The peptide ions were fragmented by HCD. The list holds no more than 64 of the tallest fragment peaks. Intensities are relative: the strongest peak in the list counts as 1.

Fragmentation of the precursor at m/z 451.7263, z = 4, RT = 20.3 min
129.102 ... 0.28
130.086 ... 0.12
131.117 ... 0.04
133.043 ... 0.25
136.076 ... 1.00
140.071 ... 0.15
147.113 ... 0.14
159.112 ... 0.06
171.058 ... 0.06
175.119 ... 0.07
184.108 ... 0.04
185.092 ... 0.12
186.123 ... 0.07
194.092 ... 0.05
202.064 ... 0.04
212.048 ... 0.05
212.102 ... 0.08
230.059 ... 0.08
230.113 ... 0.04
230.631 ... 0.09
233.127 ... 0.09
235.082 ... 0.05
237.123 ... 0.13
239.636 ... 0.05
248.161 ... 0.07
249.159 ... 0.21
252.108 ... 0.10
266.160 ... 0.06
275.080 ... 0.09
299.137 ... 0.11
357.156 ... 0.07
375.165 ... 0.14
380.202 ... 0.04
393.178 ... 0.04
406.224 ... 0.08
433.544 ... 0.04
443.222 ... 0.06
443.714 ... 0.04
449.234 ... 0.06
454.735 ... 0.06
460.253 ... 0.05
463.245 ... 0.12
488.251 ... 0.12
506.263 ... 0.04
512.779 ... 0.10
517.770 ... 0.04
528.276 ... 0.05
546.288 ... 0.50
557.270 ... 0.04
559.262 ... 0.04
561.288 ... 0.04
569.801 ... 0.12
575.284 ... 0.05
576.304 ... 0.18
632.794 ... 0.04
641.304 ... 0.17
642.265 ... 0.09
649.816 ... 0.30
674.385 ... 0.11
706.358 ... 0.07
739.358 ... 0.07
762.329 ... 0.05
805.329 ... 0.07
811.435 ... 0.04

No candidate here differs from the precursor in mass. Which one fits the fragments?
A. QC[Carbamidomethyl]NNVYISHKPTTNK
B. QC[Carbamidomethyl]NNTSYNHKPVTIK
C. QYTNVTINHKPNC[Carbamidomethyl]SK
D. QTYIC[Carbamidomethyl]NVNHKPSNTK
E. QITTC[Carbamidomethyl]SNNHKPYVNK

Option: D; peptide: QTYIC[Carbamidomethyl]NVNHKPSNTK.

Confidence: near certain
Interpreted peaks: y1-H2O+ at 129.102 | y1-NH3+ at 130.086 | imm. C(cam) at 133.043 | imm. Y at 136.076 | y1+ at 147.113 | internal PS at 185.092 | b2-H2O+ at 212.102 | b2+ at 230.113 | y2+ at 248.161 | internal NH at 252.108 | internal HK at 266.160 | internal C[Carbamidomethyl]N at 275.080 | internal PSN at 299.137 | b3-H2O+ at 375.165 | y10+++ at 380.202 | b3+ at 393.178 | y7++ at 406.224 | y11+++ at 433.544 | y4+ at 449.234 | y8-NH3++ at 454.735 | y8++ at 463.245 | b4-H2O+ at 488.251 | b4+ at 506.263 | y9++ at 512.779 | y5-H2O+ at 528.276 | y5+ at 546.288 | y10-NH3++ at 561.288 | y10++ at 569.801 | y11-NH3++ at 641.304 | y11++ at 649.816 | y6+ at 674.385 | y12++ at 706.358 | b6-H2O+ at 762.329 | y7+ at 811.435